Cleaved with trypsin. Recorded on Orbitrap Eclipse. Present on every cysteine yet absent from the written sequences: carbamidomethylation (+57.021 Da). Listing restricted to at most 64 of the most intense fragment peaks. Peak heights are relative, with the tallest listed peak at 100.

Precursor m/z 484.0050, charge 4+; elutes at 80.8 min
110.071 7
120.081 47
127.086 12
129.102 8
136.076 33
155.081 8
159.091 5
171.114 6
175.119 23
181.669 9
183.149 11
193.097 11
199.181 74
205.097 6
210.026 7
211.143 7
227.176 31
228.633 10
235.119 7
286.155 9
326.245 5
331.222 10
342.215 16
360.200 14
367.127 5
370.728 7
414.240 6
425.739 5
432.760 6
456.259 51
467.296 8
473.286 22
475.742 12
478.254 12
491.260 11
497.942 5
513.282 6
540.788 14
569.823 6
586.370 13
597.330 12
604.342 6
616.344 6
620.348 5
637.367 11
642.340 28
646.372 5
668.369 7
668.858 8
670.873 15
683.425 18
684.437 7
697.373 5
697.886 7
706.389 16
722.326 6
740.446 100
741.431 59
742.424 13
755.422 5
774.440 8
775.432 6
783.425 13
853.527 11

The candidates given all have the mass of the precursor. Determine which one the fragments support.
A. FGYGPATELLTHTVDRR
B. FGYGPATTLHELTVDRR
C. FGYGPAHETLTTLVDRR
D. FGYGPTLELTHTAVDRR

B, i.e. FGYGPATTLHELTVDRR. Matches among the b and y ions: 8 for A, 10 for B, 6 for C and 7 for D.

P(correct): 0.99
Fragment ions: 741.431 [y6-H2O], 120.081 [F immonium], 136.076 [Y immonium], 175.119 [y1], 706.389 [y12 2+], 670.873 [y11 2+], 783.425 [y14 2+], 742.424 [y6-NH3], 331.222 [y2], 110.071 [H immonium], 697.886 [y12-NH3 2+], 569.823 [y9 2+], 513.282 [y8 2+], 205.097 [b2], 646.372 [y5], 697.373 [y12-H2O 2+], 620.348 [y10 2+]
Probable second peptide in the scan: LLGPLLQGR, charge 2, m/z 483.81; its peaks: 227.176 [b2], 360.200 [y3], 473.286 [y4], 586.370 [y5], 683.425 [y6], 740.446 [y7], 853.527 [y8]